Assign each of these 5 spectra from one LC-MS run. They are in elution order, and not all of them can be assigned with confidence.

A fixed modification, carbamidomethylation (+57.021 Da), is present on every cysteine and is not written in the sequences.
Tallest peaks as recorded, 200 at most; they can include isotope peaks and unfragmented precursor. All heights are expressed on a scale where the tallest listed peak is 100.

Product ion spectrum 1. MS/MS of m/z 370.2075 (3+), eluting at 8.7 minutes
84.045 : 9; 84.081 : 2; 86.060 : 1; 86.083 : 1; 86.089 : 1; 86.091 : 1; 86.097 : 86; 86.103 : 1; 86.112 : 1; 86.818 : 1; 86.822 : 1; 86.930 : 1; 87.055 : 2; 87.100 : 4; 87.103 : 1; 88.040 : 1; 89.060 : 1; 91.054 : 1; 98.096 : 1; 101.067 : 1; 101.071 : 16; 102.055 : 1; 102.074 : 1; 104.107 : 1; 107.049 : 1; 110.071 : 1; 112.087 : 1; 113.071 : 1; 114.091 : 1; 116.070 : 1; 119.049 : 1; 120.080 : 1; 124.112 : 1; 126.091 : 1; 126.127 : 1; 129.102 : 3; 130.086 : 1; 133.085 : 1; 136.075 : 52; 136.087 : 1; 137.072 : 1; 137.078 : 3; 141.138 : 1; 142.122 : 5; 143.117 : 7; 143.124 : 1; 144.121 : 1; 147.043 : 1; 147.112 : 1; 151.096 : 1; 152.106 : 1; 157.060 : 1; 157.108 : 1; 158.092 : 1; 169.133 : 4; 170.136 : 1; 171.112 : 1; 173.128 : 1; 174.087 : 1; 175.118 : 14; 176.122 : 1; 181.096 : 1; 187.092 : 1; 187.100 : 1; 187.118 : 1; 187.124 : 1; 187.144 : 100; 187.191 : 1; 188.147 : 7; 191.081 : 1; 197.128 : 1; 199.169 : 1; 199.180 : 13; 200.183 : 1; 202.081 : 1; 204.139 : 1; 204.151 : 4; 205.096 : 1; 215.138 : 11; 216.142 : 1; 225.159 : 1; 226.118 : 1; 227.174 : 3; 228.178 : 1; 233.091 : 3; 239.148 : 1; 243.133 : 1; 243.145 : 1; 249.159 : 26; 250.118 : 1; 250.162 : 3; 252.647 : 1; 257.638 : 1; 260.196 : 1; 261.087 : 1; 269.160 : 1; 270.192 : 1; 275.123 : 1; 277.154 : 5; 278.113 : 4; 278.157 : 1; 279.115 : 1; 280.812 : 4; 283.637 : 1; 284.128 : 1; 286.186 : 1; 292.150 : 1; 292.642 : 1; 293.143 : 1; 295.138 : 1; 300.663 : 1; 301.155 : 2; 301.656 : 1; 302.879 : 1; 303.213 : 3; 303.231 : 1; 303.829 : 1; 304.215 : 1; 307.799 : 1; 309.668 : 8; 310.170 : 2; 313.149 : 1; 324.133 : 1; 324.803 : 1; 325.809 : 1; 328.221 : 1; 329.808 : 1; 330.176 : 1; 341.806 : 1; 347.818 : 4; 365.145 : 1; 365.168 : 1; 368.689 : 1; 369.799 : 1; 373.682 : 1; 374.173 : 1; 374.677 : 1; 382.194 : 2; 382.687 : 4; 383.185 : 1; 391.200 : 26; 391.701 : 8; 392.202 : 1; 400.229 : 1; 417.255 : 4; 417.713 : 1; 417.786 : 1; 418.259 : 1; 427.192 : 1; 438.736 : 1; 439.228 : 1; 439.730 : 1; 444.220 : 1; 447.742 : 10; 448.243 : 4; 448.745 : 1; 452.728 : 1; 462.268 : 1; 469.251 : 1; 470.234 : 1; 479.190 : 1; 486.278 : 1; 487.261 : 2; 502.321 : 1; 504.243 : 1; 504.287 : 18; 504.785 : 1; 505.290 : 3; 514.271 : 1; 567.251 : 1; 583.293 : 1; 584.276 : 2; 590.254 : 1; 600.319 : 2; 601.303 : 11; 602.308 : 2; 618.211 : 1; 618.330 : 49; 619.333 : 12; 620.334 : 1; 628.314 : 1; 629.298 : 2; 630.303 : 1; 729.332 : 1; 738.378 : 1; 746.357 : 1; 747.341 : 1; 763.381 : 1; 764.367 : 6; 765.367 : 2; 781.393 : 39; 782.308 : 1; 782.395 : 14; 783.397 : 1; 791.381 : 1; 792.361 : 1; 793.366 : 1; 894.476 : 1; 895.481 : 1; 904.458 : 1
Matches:
- RAVYCIIGR as its M+1 isotope | 0.80
- another sequence or form | 0.20
Assigned peaks: 86.10 = L/I immonium; 112.09 = R-NH3 immonium; 136.08 = Y immonium; 137.08 = Y immonium isotope; 143.12 = int AV-CO; 144.12 = int AV-CO isotope; 157.11 = y1-H2O; 158.09 = y1-NH3; 171.11 = int AV; 175.12 = y1; 176.12 = y1 isotope; 199.18 = int II-CO; 200.18 = int II-CO isotope; 227.17 = int II; 228.18 = int II isotope; 301.16 = y5-NH3++; 301.66 = y5-NH3++ isotope; 309.67 = y5++; 310.17 = y5++ isotope; 373.68 = b6-NH3++; 382.19 = b6++; 382.69 = y6-NH3++; 383.19 = y6-NH3++ isotope; 391.20 = y6++; 391.70 = y6++ isotope; 392.20 = y6++ 2nd isotope; 438.74 = b7++; 444.22 = int CIIG; 601.30 = y5-NH3; 602.31 = y5-NH3 isotope; 618.33 = y5; 619.33 = y5 isotope; 620.33 = y5 2nd isotope; 746.36 = b6-NH3; 763.38 = b6; 764.37 = y6-NH3; 765.37 = y6-NH3 isotope; 781.39 = y6; 782.40 = y6 isotope; 783.40 = y6 2nd isotope

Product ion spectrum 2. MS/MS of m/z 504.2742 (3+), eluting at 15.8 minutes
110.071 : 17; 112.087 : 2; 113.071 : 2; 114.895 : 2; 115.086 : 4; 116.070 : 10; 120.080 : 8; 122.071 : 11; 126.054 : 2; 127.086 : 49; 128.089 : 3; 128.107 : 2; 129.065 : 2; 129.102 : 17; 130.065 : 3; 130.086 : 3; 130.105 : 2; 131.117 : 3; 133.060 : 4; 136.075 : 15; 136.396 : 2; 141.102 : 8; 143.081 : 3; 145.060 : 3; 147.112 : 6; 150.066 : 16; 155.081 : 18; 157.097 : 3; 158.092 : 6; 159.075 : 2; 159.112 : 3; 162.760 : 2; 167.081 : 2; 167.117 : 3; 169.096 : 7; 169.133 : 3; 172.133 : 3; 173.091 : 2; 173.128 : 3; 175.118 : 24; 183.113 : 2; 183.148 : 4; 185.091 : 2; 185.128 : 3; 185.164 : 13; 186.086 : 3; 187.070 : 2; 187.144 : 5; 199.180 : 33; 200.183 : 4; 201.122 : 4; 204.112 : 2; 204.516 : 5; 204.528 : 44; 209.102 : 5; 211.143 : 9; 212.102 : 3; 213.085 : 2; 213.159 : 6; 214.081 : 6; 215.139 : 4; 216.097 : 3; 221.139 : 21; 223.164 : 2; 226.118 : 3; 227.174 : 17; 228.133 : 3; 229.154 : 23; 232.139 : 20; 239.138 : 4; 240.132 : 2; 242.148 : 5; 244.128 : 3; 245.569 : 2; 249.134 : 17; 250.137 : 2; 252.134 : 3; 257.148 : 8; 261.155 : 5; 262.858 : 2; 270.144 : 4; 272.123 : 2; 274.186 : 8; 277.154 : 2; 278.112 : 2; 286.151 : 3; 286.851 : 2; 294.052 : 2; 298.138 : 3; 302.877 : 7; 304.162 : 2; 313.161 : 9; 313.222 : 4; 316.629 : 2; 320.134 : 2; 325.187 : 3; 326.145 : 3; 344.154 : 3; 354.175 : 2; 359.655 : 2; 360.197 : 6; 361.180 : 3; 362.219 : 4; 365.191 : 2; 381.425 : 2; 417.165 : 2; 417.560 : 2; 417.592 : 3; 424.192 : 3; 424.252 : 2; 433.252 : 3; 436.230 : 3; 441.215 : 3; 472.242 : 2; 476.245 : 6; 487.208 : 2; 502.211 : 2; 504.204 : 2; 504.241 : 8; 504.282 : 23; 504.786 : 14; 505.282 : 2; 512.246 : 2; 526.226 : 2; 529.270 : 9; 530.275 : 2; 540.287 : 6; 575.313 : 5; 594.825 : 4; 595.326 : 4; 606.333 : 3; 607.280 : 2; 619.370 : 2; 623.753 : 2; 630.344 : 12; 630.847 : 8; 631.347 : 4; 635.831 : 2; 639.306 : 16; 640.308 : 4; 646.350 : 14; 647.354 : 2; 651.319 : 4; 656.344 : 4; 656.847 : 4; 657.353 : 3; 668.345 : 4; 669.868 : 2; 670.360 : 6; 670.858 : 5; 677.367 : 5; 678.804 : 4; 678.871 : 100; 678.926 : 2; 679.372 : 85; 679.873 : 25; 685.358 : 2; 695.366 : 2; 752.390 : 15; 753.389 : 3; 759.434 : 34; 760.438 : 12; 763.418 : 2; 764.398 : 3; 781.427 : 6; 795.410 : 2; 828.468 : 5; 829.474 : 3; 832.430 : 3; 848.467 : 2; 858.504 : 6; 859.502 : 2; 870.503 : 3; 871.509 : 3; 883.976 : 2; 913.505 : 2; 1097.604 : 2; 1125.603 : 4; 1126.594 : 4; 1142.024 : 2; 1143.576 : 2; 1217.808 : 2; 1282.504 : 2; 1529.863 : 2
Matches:
- GPPATAR[+28.0313]FGVPAEGR | 0.85
- another sequence or form | 0.15
Share of listed intensity explained: 35%
Bond coverage: 9 of 14
Order taken from the database: G1-P2, T5-R7, G9-V10, P11-A12
Assigned peaks: 112.09 = R-NH3 immonium; 120.08 = F immonium; 127.09 = a2; 128.09 = a2 isotope; 155.08 = b2; 158.09 = y1-NH3; 175.12 = y1; 226.12 = int ATA-H2O; 232.14 = y2; 244.13 = int ATA; 252.13 = b3; 270.14 = int PAT; 298.14 = int PAE; 304.16 = int FGV; 325.19 = int GVPA; 344.15 = y3-NH3; 361.18 = y3; 512.25 = y5-NH3; 529.27 = y5; 530.28 = y5 isotope; 594.83 = y11++; 595.33 = y11++ isotope; 630.34 = y12++; 630.85 = y12++ isotope; 631.35 = y12++ 2nd isotope; 669.87 = y13-H2O++; 670.36 = y13-NH3++; 670.86 = y13-NH3++ isotope; 678.87 = y13++; 679.37 = y13++ isotope; 679.87 = y13++ 2nd isotope; 685.36 = y7; 832.43 = y8

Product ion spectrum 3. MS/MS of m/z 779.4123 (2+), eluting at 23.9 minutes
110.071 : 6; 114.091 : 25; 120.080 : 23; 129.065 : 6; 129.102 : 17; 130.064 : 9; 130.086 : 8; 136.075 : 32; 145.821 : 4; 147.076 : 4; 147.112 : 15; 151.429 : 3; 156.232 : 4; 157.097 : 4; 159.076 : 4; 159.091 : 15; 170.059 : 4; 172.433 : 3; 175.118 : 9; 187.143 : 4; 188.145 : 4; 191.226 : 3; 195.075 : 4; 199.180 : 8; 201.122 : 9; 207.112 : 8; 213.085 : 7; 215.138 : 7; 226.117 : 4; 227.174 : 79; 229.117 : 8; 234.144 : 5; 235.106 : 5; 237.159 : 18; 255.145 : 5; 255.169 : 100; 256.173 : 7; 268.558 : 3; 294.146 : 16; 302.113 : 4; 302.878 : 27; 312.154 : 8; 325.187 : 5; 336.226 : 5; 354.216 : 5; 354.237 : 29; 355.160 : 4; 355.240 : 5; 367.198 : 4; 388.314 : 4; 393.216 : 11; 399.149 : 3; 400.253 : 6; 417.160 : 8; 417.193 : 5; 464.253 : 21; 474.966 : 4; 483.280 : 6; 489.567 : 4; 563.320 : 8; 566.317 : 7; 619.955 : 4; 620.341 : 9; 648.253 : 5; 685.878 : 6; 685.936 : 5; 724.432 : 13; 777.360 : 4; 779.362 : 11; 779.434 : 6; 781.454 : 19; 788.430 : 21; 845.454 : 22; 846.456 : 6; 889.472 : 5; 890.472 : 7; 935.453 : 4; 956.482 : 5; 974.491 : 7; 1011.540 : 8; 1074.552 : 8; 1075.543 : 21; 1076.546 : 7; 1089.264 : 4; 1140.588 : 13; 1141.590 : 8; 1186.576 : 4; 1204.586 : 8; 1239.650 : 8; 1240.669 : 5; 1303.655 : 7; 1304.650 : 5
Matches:
- [+42.0106]-VLVETEGPAGVAVM[+15.9949]K | 0.80
- another sequence or form | 0.20
Assigned peaks: 114.09 = a1; 129.07 = int AG; 129.10 = y1-H2O; 130.09 = y1-NH3; 147.11 = y1; 157.10 = int GV; 201.12 = int VE-CO; 226.12 = int GPA; 227.17 = a2; 229.12 = int VE; 237.16 = b2-H2O; 255.17 = b2; 256.17 = b2 isotope; 294.15 = y2; 325.19 = int PAGV; 336.23 = b3-H2O; 354.24 = b3; 355.16 = int EGPA; 355.24 = b3 isotope; 393.22 = y3; 400.25 = y4-CH4SO; 417.16 = int ETEG; 464.25 = y4; 483.28 = b4; 563.32 = y5; 566.32 = b5-H2O; 620.34 = y6; 724.43 = y8-CH4SO; 781.45 = y9-CH4SO; 788.43 = y8; 845.45 = y9; 846.46 = y9 isotope; 956.48 = y10-H2O; 974.49 = y10; 1011.54 = y11-CH4SO; 1075.54 = y11; 1076.55 = y11 isotope; 1140.59 = y12-CH4SO; 1141.59 = y12-CH4SO isotope; 1186.58 = y12-H2O; 1204.59 = y12; 1239.65 = y13-CH4SO; 1303.66 = y13; 1304.65 = y13 isotope

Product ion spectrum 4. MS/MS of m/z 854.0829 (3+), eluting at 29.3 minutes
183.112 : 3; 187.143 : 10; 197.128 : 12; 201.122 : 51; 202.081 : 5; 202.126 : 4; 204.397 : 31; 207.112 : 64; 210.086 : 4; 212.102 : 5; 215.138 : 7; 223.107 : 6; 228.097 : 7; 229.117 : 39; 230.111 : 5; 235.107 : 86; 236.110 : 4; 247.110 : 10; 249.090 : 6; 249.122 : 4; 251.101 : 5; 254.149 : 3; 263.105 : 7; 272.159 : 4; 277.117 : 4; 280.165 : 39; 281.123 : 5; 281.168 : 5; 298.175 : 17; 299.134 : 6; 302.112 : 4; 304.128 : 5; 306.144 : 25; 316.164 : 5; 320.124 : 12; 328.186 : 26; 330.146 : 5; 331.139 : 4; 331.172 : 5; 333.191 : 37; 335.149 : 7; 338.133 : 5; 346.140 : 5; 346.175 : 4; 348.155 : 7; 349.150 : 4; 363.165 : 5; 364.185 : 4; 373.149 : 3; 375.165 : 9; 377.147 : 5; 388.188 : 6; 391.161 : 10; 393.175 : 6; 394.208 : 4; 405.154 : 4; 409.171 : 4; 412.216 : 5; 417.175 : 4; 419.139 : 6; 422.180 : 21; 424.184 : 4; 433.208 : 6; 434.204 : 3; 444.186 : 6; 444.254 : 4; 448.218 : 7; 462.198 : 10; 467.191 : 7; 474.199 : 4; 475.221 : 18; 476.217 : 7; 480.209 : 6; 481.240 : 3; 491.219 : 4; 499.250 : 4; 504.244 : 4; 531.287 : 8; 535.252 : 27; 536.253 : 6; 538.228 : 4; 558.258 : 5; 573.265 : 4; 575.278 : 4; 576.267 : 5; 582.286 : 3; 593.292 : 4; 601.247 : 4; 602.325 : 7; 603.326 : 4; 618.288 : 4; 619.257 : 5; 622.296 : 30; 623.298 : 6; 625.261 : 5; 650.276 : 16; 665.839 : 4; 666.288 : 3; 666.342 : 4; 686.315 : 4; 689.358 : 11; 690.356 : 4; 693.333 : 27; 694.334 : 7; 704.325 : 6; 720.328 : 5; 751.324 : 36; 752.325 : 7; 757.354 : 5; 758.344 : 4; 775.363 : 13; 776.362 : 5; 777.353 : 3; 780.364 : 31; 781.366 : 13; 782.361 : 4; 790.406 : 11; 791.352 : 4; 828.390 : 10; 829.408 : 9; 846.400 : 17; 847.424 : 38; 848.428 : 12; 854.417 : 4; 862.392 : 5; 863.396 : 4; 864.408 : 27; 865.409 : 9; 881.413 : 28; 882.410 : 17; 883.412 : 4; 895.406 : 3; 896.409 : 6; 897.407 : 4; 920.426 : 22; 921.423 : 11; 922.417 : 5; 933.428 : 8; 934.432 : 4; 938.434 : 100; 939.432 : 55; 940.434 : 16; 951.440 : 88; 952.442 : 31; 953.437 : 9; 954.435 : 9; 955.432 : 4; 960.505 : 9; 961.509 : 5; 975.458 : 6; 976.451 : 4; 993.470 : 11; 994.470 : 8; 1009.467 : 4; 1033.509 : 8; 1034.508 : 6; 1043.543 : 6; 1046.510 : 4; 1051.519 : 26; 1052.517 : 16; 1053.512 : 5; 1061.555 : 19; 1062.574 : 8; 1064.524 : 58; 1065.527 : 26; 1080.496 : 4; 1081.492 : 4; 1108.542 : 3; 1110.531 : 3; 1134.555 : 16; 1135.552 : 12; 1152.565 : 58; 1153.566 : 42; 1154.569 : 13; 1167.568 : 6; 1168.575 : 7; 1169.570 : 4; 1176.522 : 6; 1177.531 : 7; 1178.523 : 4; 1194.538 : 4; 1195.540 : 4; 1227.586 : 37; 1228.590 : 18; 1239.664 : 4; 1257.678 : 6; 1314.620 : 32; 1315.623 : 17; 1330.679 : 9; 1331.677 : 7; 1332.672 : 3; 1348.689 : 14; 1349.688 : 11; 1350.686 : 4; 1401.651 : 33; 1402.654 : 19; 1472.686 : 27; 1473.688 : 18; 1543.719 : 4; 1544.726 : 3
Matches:
- DIVM[+15.9949]TQSPSSLSVSAGEKVTMSCK as its M+2 isotope | 0.45
- another sequence or form | 0.55
Assigned peaks: 201.12 = a2; 202.13 = a2 isotope; 229.12 = b2; 328.19 = b3; 363.17 = y6++; 377.15 = y3-NH3; 475.22 = b4; 558.26 = b5-H2O; 576.27 = b5; 686.32 = b6-H2O; 704.33 = b6; 791.35 = b7; 1110.53 = y10

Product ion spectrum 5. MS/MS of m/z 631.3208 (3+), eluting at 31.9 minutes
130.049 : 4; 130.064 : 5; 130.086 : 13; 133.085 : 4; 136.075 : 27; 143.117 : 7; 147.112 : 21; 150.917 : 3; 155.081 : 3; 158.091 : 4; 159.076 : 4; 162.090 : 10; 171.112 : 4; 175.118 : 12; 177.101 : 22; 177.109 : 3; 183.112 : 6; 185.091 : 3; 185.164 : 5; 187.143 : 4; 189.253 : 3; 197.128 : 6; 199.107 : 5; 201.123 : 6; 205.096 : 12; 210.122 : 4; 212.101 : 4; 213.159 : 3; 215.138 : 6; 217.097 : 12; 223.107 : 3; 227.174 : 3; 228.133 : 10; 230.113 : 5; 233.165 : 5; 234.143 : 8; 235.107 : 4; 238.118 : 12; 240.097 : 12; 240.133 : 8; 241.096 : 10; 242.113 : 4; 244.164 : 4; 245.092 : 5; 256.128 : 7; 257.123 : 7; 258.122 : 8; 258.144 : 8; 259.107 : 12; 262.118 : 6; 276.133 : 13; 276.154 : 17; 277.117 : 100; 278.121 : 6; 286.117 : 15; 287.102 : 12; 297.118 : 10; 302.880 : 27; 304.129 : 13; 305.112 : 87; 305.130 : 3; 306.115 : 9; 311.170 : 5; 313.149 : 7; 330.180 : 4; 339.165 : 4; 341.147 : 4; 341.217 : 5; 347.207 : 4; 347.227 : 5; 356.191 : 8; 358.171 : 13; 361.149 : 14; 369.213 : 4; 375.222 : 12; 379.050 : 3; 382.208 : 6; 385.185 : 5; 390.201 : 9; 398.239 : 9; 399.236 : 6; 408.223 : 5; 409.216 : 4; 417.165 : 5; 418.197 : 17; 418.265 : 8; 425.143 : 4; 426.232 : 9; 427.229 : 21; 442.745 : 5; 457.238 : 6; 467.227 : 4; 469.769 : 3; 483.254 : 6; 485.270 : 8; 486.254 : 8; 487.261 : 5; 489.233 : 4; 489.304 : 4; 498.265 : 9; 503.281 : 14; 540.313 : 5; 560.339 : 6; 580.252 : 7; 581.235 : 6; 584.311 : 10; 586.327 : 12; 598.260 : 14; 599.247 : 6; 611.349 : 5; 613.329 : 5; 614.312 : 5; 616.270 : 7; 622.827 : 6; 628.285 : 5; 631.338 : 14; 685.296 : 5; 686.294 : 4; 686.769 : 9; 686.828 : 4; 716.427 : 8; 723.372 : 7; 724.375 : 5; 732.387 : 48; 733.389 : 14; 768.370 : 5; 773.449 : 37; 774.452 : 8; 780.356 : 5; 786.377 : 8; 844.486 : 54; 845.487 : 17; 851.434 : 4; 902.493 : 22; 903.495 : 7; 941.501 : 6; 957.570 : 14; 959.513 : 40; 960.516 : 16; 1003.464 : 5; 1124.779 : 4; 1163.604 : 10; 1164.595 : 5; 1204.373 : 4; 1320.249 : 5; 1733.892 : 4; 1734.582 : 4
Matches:
- [+42.0106]-NFGPTGIGFGGLTQQVEK | 0.80
- another sequence or form | 0.20
Assigned peaks: 130.09 = y1-NH3; 147.11 = y1; 228.13 = int GIG; 238.12 = int GPT-H2O; 256.13 = int GPT; 258.14 = y2-H2O; 262.12 = int GFG; 276.13 = a2; 276.15 = y2; 286.12 = b2-H2O; 287.10 = b2-NH3; 304.13 = b2; 305.13 = b2 isotope; 313.15 = int GPTG; 356.19 = int QQV; 358.17 = int TQQ; 361.15 = b3; 369.21 = int PTGI; 375.22 = y3; 426.23 = int PTGIG; 442.75 = y8-H2O++; 457.24 = int TQQV; 485.27 = y4-H2O; 486.25 = y4-NH3; 487.26 = y4-NH3 isotope; 503.28 = y4; 598.26 = b6-H2O; 599.25 = b6-NH3; 613.33 = y5-H2O; 614.31 = y5-NH3; 616.27 = b6; 732.39 = y6; 733.39 = y6 isotope; 768.37 = b8-H2O; 786.38 = b8; 902.49 = y8; 903.50 = y8 isotope; 941.50 = y9-H2O; 959.51 = y9; 960.52 = y9 isotope; 1163.60 = y11

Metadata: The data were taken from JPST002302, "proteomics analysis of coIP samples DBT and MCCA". Origin (species): Mus musculus. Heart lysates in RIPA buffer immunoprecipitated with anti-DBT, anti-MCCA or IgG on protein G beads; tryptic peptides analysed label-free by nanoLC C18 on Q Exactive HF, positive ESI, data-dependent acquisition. Recorded for this sample: genotype: wild type; treatment: anti-MCCA antibody pull-down. Peptides were produced with trypsin as the protease. Dissociation method: HCD.